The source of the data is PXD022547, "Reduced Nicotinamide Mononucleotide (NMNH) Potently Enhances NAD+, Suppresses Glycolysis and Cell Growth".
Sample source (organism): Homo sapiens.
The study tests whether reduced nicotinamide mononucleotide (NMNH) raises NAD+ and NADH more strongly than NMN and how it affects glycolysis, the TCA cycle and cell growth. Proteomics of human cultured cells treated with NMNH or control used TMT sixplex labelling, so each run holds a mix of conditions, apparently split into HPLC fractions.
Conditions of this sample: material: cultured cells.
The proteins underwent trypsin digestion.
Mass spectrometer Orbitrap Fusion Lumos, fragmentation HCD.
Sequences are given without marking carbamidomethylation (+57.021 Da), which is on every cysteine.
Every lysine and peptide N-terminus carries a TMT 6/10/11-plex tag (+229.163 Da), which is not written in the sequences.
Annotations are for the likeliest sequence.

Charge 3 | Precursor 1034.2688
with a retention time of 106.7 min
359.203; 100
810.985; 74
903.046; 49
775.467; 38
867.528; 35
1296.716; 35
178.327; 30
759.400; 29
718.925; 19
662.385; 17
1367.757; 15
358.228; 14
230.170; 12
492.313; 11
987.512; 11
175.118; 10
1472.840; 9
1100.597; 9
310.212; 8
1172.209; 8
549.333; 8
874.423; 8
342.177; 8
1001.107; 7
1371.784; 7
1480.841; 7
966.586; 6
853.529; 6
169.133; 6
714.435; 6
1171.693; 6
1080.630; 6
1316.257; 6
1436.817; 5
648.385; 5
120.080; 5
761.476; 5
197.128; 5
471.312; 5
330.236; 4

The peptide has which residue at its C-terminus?
R = arginine.

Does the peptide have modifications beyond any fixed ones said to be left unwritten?
Negative.

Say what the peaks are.
y1 +R (175.118), y3 +PS (359.203), y7 (759.400), y8 +D (874.423), y9 +L (987.512), y10 +L (1100.597), y12 +PV (1296.716), y13 +A (1367.757), y14 +I (1480.841), b1 +Q (358.228), b2 +I (471.312), b5 +GSV (714.435), b7^2 +IR (492.313), b8^2 +N (549.333), b10^2 +PE (662.385), b11^2 +I (718.925), b12^2 +L (775.467), b13^2 +A (810.985), b14^2 +I (867.528), b15^2 +A (903.046), b17^2 +PV (1001.107), b20^2 +LLD (1171.693), y3-NH3 (342.177), b7-NH3 (966.586), b8-NH3 (1080.630), a1 (330.236), int(PV-CO) (169.133), int(PV) (197.128), int(PVL) (310.212), tag ion (230.170)

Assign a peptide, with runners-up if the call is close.
  QIGSVIRNPEILAIAPVLLDALTDPSR (very high)

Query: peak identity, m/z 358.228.
The peak at m/z 358.228 comes from b1, that is, the first residue (Q), charge 1+.